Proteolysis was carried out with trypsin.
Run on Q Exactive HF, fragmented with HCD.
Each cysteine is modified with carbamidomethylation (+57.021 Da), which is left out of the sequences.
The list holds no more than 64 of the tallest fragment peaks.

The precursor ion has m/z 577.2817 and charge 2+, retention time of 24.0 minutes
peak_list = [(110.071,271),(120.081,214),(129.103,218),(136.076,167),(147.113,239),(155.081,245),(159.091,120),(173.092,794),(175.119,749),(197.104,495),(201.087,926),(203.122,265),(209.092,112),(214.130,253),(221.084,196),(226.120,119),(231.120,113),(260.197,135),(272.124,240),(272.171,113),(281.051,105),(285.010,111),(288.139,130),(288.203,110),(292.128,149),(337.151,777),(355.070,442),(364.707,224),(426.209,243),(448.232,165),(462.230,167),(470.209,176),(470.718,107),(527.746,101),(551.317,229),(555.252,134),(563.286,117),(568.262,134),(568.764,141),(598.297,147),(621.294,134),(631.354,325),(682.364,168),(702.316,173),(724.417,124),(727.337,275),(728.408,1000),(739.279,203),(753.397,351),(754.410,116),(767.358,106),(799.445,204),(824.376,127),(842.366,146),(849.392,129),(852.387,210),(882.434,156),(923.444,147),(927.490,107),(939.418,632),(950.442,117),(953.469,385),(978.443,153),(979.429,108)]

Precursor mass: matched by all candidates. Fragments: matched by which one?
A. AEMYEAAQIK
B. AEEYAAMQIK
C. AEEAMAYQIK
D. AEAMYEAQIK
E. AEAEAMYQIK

The answer is E.

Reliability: almost certain, 99%
Labelled peaks:
* 147.113 = y1
* 260.197 = y2
* 551.317 = y4
* 682.364 = y5
* 753.397 = y6
* 882.434 = y7
* 953.469 = y8
* 201.087 = b2
* 272.124 = b3
* 129.103 = y1-H2O
* 173.092 = a2
* 568.764 = p-NH3++
* 136.076 = Y immonium